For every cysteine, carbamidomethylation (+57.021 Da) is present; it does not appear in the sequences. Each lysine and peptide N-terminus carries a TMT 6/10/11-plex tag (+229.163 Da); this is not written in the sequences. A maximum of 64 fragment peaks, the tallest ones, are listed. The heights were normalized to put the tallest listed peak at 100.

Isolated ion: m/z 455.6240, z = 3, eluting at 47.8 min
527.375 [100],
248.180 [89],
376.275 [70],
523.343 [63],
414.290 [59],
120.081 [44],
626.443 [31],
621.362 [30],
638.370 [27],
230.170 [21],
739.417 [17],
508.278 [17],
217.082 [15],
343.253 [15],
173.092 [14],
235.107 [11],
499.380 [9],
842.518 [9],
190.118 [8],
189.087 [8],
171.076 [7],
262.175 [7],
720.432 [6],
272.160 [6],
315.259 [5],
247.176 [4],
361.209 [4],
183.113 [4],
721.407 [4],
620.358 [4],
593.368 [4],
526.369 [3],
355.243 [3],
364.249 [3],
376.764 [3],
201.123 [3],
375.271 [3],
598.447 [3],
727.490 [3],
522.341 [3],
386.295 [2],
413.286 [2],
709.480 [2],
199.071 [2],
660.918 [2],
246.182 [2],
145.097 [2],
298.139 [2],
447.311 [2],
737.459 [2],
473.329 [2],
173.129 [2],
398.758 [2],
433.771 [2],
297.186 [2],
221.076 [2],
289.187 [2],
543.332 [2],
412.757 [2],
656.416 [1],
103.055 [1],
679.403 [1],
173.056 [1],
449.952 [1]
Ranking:
  IAIVTDFK: very high, 99%
Modifications: only the fixed ones
Chemical formula: C59[13C]8H111N11[15N]2O16
Cleavages seen: 7 of 7
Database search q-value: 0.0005
Neutral mass: 1363.850 Da
Order not shown by the fragments: none
Fragment ions:
  120.081 immonium F
  173.129 VT-CO internal
  183.113 VT-H2O internal
  189.087 TD-CO internal
  199.071 TD-H2O internal
  201.123 VT internal
  217.082 TD internal
  230.170 tag ion
  262.175 y_2²⁺
  315.259 a_1
  343.253 b_1
  361.209 y_4-H2O²⁺
  376.275 y_1
  386.295 a_2
  414.290 b_2
  499.380 a_3
  523.343 y_2
  527.375 b_3
  598.447 a_4
  620.358 y_3-H2O
  626.443 b_4
  638.370 y_3
  709.480 b_5-H2O
  721.407 y_4-H2O
  727.490 b_5
  739.417 y_4
  842.518 b_6

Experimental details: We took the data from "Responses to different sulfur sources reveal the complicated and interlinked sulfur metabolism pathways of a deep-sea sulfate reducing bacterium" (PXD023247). This one is from Oceanidesulfovibrio marinus. The sample: run type: fraction series; strain: CS1; material: cells. Peptides were generated by digestion with trypsin. Mass spectrometer: Q Exactive Plus. Fragmentation method: HCD.